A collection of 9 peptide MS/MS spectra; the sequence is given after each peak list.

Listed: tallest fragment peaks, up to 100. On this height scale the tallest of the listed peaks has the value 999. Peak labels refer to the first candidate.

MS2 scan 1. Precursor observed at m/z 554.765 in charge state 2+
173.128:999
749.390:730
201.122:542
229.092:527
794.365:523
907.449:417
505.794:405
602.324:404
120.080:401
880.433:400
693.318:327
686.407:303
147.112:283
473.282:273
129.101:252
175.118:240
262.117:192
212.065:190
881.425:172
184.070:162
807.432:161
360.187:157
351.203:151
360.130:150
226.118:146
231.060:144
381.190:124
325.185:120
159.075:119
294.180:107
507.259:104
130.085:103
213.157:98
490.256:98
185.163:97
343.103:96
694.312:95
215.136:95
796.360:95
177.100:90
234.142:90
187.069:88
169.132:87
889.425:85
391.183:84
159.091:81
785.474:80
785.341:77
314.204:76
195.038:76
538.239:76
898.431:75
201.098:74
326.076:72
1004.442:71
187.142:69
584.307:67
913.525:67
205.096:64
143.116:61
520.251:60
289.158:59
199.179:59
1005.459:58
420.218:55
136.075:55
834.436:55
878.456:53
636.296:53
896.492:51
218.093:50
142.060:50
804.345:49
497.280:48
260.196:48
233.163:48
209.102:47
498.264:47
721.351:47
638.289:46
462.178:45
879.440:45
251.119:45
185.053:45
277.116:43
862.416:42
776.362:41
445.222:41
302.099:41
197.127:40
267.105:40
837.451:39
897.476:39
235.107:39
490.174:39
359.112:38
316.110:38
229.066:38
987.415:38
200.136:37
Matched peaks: 175.118 (y1 +R); 289.158 (y2 +N); 473.282 (y4 +LA); 602.324 (y5 +E); 749.390 (y6 +F); 880.433 (y7 +M); 229.092 (b2 +NN); 360.130 (b3 +M); 584.307 (y5-H2O); 862.416 (y7-H2O); 212.065 (b2-NH3); 343.103 (b3-NH3); 490.174 (b4-NH3); 201.098 (a2); 120.080 (immonium F)
Shortlist:
  NNMFELANR | 0.99
PTMs: none | Bond coverage: 6 of 8 | Order not fixed by the main ion series: L6-A7

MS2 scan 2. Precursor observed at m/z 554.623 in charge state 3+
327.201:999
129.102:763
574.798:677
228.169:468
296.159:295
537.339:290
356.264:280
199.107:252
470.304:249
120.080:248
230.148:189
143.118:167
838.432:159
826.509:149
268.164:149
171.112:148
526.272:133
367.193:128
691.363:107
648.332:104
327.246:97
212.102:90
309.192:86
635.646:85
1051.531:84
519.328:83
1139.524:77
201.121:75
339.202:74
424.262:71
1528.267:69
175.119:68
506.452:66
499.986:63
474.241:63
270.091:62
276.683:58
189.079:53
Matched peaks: 175.119 (y1 +R); 691.363 (y5); 838.432 (y6 +F); 1051.531 (y8 +NV); 526.272 (y8 2+); 574.798 (y9 2+ +P); 648.332 (y10 2+ +F); 296.159 (b3 +[Gln->pyro-Glu]-QLA); 367.193 (b4 +A); 268.164 (a3); 339.202 (a4); 120.080 (immonium F)
Shortlist:
  [Gln->pyro-Glu]-QLAAFPNVFHHLER | 0.99
PTMs: cyclisation to pyroglutamate on the N-terminus | Bond coverage: 7 of 13 | Order not fixed by the main ion series: Q1-A3, N7-V8, H10-E13

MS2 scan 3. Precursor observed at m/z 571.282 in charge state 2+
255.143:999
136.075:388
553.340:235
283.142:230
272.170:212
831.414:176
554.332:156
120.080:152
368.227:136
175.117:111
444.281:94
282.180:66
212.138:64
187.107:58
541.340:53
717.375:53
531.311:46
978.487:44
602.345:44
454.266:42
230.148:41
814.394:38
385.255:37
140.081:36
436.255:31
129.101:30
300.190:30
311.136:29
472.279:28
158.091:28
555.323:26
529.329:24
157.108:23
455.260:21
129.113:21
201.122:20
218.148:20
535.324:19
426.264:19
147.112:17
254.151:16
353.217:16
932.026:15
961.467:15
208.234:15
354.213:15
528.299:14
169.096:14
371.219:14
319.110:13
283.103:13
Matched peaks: 147.112 (y1 +K); 444.281 (y4 +PSL); 531.311 (y5 +S); 602.345 (y6 +A); 717.375 (y7 +D); 831.414 (y8 +N); 978.487 (y9 +F); 311.136 (b2 +YF); 129.101 (y1-H2O); 426.264 (y4-H2O); 814.394 (y8-NH3); 961.467 (y9-NH3); 283.142 (a2); 120.080 (immonium F); 136.075 (immonium Y)
Shortlist:
  YFNDASPSLK | 0.99
PTMs: none | Bond coverage: 7 of 9 | Order not fixed by the main ion series: P7-L9

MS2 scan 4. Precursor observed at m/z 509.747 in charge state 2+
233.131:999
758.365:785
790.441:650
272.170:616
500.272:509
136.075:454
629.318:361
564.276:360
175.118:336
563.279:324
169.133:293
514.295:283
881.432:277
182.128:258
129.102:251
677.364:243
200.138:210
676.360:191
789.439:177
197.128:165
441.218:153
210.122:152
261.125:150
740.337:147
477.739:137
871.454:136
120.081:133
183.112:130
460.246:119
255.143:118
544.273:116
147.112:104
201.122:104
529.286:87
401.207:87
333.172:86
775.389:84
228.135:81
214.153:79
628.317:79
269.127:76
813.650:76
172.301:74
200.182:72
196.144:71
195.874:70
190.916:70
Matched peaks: 175.118 (y1 +R); 272.170 (y2 +P); 401.207 (y3 +E); 514.295 (y4 +L); 629.318 (y5 +D); 758.365 (y6 +E); 871.454 (y7 +I); 261.125 (b2 +M[Oxidation]I); 255.143 (y2-NH3); 197.128 (b2-CH4SO); 233.131 (a2)
Shortlist:
  M[Oxidation]IEDLEPR | 0.99
PTMs: oxidation on M1 | Bond coverage: 7 of 7 | Order not fixed by the main ion series: none

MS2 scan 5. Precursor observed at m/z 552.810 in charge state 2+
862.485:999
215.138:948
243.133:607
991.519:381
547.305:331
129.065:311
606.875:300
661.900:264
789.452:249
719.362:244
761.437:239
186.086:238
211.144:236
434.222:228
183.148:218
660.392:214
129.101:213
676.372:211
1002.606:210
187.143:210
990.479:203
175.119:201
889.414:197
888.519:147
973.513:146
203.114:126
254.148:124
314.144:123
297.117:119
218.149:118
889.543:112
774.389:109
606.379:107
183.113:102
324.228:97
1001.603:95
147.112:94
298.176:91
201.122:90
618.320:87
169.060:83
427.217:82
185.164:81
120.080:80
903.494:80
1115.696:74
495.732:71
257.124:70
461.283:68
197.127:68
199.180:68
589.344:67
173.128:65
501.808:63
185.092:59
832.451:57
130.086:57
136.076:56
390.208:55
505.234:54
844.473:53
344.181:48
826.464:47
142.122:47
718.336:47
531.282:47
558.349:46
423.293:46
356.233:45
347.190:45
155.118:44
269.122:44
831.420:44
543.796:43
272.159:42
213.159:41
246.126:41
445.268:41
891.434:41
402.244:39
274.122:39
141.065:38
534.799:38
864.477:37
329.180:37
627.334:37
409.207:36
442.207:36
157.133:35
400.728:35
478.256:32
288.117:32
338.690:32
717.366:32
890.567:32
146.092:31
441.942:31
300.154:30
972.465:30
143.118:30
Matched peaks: 147.112 (y1 +K); 218.149 (y2 +A); 347.190 (y3 +E); 434.222 (y4 +S); 547.305 (y5 +L); 660.392 (y6 +I); 761.437 (y7 +T); 862.485 (y8 +T); 991.519 (y9 +E); 243.133 (b2 +IE); 344.181 (b3 +T); 129.101 (y1-H2O); 130.086 (y1-NH3); 201.122 (y2-NH3); 329.180 (y3-H2O); 844.473 (y8-H2O); 973.513 (y9-H2O); 427.217 (b4-H2O); 215.138 (a2); 543.796 (precursor-H2O 2+); 288.117 (internal SEA)
Shortlist:
  IETTILSEAK | 0.99
PTMs: none | Bond coverage: 9 of 9 | Order not fixed by the main ion series: none

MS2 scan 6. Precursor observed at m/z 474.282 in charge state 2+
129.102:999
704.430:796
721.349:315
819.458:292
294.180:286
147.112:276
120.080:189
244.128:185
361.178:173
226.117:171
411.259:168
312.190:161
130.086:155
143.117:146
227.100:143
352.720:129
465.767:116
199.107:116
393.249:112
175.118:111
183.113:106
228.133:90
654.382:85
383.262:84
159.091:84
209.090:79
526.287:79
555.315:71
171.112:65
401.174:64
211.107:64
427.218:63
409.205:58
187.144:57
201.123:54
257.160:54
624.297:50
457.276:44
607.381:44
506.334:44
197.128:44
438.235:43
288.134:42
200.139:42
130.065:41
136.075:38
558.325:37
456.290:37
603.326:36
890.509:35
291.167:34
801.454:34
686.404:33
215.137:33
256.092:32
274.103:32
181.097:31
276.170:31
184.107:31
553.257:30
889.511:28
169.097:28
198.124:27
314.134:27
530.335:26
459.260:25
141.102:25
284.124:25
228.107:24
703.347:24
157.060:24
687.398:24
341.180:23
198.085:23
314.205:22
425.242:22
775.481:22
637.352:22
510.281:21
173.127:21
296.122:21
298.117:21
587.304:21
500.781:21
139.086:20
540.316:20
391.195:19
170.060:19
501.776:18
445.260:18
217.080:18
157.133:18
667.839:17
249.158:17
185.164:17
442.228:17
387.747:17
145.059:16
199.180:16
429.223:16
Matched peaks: 147.112 (y1 +K); 294.180 (y2 +F); 393.249 (y3 +V); 506.334 (y4 +L); 607.381 (y5 +T); 704.430 (y6 +P); 352.720 (y6 2+); 819.458 (y7 +D); 244.128 (b2 +KD); 341.180 (b3 +P); 442.228 (b4 +T); 555.315 (b5 +L); 654.382 (b6 +V); 801.454 (b7 +F); 129.102 (y1-H2O); 130.086 (y1-NH3); 276.170 (y2-H2O); 687.398 (y6-NH3); 226.117 (b2-H2O); 227.100 (b2-NH3); 637.352 (b6-NH3); 465.767 (precursor-NH3 2+); 171.112 (internal PT-CO); 181.097 (internal PT-H2O); 187.144 (internal TL-CO); 197.128 (internal TL-H2O); 199.107 (internal PT); 215.137 (internal TL); 296.122 (internal DPT-H2O); 312.190 (internal PTL); 314.134 (internal DPT); 314.205 (internal TLV); 411.259 (internal PTLV); 427.218 (internal DPTL); 558.325 (internal PTLVF); 120.080 (immonium F)
Shortlist:
  KDPTLVFK | 0.99
PTMs: none | Bond coverage: 7 of 7 | Order not fixed by the main ion series: none

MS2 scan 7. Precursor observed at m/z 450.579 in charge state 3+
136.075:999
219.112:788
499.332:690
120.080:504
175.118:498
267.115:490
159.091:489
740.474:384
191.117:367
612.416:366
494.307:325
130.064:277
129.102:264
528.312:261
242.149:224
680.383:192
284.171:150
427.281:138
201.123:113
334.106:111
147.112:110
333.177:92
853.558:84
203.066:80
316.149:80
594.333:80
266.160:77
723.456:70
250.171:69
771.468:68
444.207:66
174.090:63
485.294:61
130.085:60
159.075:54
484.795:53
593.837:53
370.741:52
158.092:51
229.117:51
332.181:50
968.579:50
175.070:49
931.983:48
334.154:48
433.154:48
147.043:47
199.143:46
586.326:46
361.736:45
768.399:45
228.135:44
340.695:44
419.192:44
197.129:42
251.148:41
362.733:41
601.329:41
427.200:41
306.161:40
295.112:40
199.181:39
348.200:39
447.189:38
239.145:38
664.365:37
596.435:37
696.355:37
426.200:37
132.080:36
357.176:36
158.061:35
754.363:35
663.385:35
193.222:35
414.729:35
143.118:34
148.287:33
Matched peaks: 175.118 (y1 +R); 499.332 (y4 +PVK); 250.171 (y4 2+); 612.416 (y5 +L); 740.474 (y6 +Q); 370.741 (y6 2+); 853.558 (y7 +I); 427.281 (y7 2+); 968.579 (y8 +D); 484.795 (y8 2+); 528.312 (y9 2+ +S); 593.837 (y10 2+ +M); 295.112 (b2 +YM); 158.092 (y1-NH3); 723.456 (y6-NH3); 267.115 (a2); 175.070 (internal SD-CO); 197.129 (internal PV); 201.123 (internal DI-CO); 203.066 (internal SD); 229.117 (internal DI); 242.149 (internal IQ); 316.149 (internal SDI); 334.106 (internal MSD); 357.176 (internal DIQ); 444.207 (internal SDIQ); 447.189 (internal MSDI); 136.075 (immonium Y); 485.294 (y8 2+ iso1)
Shortlist:
  YMSDIQLPVKR | 0.99
PTMs: none | Bond coverage: 8 of 10 | Order not fixed by the main ion series: P8-K10

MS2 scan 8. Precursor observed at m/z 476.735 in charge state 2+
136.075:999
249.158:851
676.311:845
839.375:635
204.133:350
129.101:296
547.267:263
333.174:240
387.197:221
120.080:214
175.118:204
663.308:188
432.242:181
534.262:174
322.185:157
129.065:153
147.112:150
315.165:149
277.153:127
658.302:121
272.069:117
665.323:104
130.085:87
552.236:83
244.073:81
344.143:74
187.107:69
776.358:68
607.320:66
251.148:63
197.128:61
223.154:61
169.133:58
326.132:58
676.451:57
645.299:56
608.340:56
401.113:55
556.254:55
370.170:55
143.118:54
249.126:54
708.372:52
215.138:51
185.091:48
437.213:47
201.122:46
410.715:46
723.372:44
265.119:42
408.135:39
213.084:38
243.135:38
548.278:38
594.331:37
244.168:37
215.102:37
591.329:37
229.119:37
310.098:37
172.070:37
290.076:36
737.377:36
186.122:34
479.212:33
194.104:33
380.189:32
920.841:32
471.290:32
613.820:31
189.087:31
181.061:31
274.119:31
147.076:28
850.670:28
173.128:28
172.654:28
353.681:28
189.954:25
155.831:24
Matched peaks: 147.112 (y1 +K); 204.133 (y2 +G); 333.174 (y3 +E); 432.242 (y4 +V); 547.267 (y5 +D); 676.311 (y6 +E); 839.375 (y7 +Y); 277.153 (b2 +LY); 129.101 (y1-H2O); 130.085 (y1-NH3); 186.122 (y2-H2O); 187.107 (y2-NH3); 315.165 (y3-H2O); 658.302 (y6-H2O); 249.158 (a2); 201.122 (internal VE-CO); 215.102 (internal DV); 229.119 (internal VE); 326.132 (internal EDV-H2O); 344.143 (internal EDV); 408.135 (internal YED); 136.075 (immonium Y)
Shortlist:
  LYEDVEGK | 0.99
PTMs: none | Bond coverage: 7 of 7 | Order not fixed by the main ion series: none

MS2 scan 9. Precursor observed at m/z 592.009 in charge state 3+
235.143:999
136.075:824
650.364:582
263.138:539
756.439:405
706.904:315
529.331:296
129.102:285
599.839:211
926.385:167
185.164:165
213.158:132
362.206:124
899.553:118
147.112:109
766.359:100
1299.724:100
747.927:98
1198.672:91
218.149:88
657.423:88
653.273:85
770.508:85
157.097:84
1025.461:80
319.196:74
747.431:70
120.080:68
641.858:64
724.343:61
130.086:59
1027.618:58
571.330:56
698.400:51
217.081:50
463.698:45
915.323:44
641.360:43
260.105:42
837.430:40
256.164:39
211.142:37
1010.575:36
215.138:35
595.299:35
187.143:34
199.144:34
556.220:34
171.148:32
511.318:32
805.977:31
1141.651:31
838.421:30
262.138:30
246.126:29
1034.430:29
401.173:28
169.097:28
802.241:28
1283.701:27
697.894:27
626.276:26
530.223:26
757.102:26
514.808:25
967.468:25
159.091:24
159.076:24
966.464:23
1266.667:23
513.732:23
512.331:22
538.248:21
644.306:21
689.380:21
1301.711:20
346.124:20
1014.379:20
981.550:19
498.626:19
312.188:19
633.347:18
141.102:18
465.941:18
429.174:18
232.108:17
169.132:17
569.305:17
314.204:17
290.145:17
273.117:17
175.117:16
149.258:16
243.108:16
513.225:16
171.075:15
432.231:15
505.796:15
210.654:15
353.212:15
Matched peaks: 147.112 (y1 +K); 218.149 (y2 +A); 319.196 (y3 +T); 529.331 (y5 +PL); 657.423 (y6 +K); 770.508 (y7 +L); 899.553 (y8 +E); 1027.618 (y9 +Q); 1141.651 (y10 +N); 571.330 (y10 2+); 1198.672 (y11 +G); 599.839 (y11 2+); 1299.724 (y12 +T); 650.364 (y12 2+); 706.904 (y13 2+ +L); 756.439 (y14 2+ +V); 805.977 (y15 2+ +V); 263.138 (b2 +YV); 362.206 (b3 +V); 129.102 (y1-H2O); 130.086 (y1-NH3); 511.318 (y5-H2O); 256.164 (y5-H2O 2+); 1010.575 (y9-NH3); 505.796 (y9-NH3 2+); 641.360 (y12-H2O 2+); 697.894 (y13-H2O 2+); 747.431 (y14-H2O 2+); 747.927 (y14-NH3 2+); 235.143 (a2); 159.076 (internal TG); 171.148 (internal VV-CO); 185.164 (internal VL-CO); 187.143 (internal LT-CO); 199.144 (internal VV); 211.142 (internal PL); 213.158 (internal VL); 215.138 (internal LT); 243.108 (internal NQ); 273.117 (internal TGN); 312.188 (internal PLT); 314.204 (internal VLT); 401.173 (internal TGNQ); 429.174 (internal GNQE); 136.075 (immonium Y); 641.858 (y12-H2O 2+ iso1)
Shortlist:
  YVVLTGNQELKPLTAK | 0.99
PTMs: none | Bond coverage: 14 of 15 | Order not fixed by the main ion series: P12-L13

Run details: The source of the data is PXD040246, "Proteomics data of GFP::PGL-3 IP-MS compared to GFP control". Sample from Caenorhabditis elegans. Sample conditions: material: embryos; treatment: heat stress (26 °C); extract: GFP-Trap immunoprecipitation. Proteins were cut into peptides with trypsin. Instrument = Orbitrap Exploris 480; fragmentation = HCD.